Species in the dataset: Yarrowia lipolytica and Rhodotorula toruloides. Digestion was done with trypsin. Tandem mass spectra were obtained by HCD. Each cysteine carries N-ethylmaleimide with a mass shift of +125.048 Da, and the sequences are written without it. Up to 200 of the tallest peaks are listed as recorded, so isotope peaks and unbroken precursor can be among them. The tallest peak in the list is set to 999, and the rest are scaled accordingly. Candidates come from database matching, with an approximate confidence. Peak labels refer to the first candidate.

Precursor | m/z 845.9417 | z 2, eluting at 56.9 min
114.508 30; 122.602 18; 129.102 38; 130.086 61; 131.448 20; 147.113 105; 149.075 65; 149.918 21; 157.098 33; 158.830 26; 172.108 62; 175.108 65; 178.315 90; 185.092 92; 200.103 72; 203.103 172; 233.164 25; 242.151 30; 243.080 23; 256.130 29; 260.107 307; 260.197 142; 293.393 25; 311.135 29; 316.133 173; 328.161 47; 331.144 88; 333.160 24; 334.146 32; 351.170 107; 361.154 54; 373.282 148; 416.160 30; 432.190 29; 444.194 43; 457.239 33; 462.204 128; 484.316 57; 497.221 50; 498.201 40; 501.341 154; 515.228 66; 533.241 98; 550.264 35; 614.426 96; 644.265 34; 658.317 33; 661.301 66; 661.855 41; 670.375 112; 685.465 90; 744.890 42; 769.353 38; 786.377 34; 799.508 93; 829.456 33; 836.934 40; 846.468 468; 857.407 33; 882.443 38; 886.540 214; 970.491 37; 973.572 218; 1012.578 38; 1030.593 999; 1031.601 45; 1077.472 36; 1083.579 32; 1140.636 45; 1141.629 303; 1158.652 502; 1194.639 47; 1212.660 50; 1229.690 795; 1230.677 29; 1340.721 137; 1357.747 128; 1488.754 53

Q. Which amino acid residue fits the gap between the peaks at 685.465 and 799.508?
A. Between the peaks lies a gap of 114.043, matching asparagine (N), for which the residue mass is 114.043.

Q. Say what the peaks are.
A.
ion	m/z
y1-H2O	129.10
y1-NH3	130.09
y1	147.11
internal-QA-CO	172.11
a2	175.11
b2-H2O	185.09
internal-QA	200.10
b2	203.10
internal-LQ	242.15
internal-MQ	260.11
y2	260.20
b3-H2O	316.13
internal-QAQ	328.16
internal-MQA	331.14
b3	334.15
internal-TMQ	361.15
y3	373.28
internal-TMQA	432.19
b4-H2O	444.19
b4	462.20
y4-NH3	484.32
y4	501.34
b5-H2O	515.23
b5	533.24
y5	614.43
b6	661.30
y13-H2O++	670.38
y6	685.47
y7	799.51
prec-H2O++	836.93
y8	886.54
y9	973.57
y10-H2O	1012.58
y10	1030.59
y10 isotope	1031.60
b11	1077.47
y11-H2O	1140.64
y11-NH3	1141.63
y11	1158.65
y12-NH3	1212.66
y12	1229.69
y13-NH3	1340.72
y13	1357.75

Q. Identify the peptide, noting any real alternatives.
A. TTMQAQGSSNALQILK
How sure: almost certain
Could also be: none

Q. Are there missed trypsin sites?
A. The peptide contains none.

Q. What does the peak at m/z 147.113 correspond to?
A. Assignment for m/z 147.113: y1, i.e. the last residue (K), charge 1+.

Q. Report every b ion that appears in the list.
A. b2, b3, b4, b5, b6 and b11.

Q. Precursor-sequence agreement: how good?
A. Taking 845.9433 as the calculated m/z, the error equals -1.8 ppm.